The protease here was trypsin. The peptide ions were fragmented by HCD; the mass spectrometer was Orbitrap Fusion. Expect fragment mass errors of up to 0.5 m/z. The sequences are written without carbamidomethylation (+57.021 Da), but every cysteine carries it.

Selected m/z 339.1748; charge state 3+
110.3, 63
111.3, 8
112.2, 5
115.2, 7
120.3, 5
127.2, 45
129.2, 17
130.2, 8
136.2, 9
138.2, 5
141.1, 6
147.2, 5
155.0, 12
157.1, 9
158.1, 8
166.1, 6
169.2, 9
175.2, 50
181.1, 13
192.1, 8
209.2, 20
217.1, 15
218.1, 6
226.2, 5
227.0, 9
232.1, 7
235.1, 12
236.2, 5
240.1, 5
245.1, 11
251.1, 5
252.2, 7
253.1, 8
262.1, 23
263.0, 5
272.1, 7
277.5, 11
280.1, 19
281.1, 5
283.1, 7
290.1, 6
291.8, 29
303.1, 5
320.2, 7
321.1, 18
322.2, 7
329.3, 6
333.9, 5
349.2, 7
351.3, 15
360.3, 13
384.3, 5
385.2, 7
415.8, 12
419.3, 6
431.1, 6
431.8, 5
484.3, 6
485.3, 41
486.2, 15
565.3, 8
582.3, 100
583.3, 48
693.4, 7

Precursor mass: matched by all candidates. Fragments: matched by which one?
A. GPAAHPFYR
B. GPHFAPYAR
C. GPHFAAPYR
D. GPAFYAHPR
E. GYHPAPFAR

Answer A: GPAAHPFYR.

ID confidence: near certain
What each peak is: 110.3 is imm(H), 127.2 is a2, 136.2 is imm(Y), 155.0 is b2, 157.1 is y1-H2O, 175.2 is y1, 226.2 is b3, 291.8 is y4++, 321.1 is y2-NH3, 360.3 is y5++, 485.3 is y3, 486.2 is y3 isotope, 582.3 is y4, 583.3 is y4 isotope